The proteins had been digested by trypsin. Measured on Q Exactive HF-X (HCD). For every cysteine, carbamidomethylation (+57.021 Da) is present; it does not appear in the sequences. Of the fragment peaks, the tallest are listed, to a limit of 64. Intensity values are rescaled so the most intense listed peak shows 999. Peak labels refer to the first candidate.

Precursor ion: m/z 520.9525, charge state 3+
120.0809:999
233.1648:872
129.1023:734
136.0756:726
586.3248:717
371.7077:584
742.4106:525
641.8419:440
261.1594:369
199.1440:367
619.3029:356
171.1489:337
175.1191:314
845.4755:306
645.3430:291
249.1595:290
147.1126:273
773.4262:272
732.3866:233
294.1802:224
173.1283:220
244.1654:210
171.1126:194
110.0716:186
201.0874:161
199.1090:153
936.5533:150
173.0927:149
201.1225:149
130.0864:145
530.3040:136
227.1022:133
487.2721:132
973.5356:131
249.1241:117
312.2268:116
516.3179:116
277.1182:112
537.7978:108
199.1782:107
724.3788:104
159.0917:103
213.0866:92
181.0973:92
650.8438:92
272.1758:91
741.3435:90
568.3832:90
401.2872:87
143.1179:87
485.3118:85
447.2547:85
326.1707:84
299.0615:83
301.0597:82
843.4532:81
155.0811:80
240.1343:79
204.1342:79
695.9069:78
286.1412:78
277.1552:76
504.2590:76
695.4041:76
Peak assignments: y1 +R 175.12; y4 +QVQ 530.30; y6 +KD 773.43; y8 +SI 973.54; y8^2 487.27; y9^2 +T 537.80; y10^2 +P 586.32; y11^2 +E 650.84; y12^2 +F 724.38; b2 +LF 261.16; y11-18^2 641.84; a2 233.16; int PTS 286.14; F immonium 120.08
Best match: LFEPTSIKDQVQR
Match probability: 0.99
Close rivals: -
Mods: none
Molecular formula: C69H113N19O22
Calculated monoisotopic mass: 1559.8308 Da
Matched intensity: 34%
Backbone bonds with an ion: 8 of 12
Precursor neutral mass: 1559.836 Da
Order taken from the database: S6-I7, K8-D9, Q10-Q12